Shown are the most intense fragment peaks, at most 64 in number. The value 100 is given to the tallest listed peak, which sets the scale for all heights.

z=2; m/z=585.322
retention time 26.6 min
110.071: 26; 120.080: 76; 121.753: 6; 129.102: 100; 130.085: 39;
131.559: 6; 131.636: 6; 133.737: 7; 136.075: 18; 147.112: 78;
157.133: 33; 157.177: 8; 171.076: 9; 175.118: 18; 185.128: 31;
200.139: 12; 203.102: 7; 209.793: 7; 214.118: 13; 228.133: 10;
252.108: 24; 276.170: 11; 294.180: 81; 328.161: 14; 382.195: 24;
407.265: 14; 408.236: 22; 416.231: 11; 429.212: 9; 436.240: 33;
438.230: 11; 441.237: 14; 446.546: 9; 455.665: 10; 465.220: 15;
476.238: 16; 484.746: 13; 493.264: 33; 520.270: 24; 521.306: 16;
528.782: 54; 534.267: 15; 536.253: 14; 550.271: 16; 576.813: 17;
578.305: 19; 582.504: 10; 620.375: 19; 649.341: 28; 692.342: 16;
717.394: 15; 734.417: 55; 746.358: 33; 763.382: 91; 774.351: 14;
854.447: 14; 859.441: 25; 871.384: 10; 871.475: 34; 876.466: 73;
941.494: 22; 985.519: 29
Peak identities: 147.112 y1 +K | 294.180 y2 +F | 407.265 y3 +I | 521.306 y4 +N | 620.375 y5 +V | 734.417 y6 +N | 871.475 y7 +H | 436.240 y7²⁺ | 985.519 y8 +N | 493.264 y8²⁺ | 528.782 y9²⁺ +A | 185.128 b2 +IA | 550.271 b5 +NHN | 649.341 b6 +V | 763.382 b7 +N | 382.195 b7²⁺ | 876.466 b8 +I | 129.102 y1-H2O | 130.085 y1-NH3 | 276.170 y2-H2O | 717.394 y6-NH3 | 854.447 y7-NH3 | 484.746 y8-NH3²⁺ | 520.270 y9-NH3²⁺ | 746.358 b7-NH3 | 859.441 b8-NH3 | 157.133 a2 | 576.813 p-NH3²⁺ | 200.139 internal-NI-CO | 214.118 internal-NV | 228.133 internal-NI | 252.108 internal-NH | 328.161 internal-NVN | 465.220 internal-NHNV | 110.071 imm(H) | 120.080 imm(F)
Possible identities:
  IANHNVNIFK | 99%
PTMs: none | Elemental formula: C53H84N16O14 | Calculated monoisotopic mass: 1168.6353 Da | Explained intensity: 80% | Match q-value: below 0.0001 | Organism: Flavobacterium johnsoniae | Residues the ladder does not order: none

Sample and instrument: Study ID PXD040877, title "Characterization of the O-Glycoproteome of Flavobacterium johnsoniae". Organism: Flavobacterium johnsoniae UW101. Conditions of this sample: strain: UW101; extract: SDS-PAGE gel bands, trypsin digest. The protein sample was treated with trypsin for digestion. The mass spectrometer used for acquisition was Orbitrap Fusion Lumos.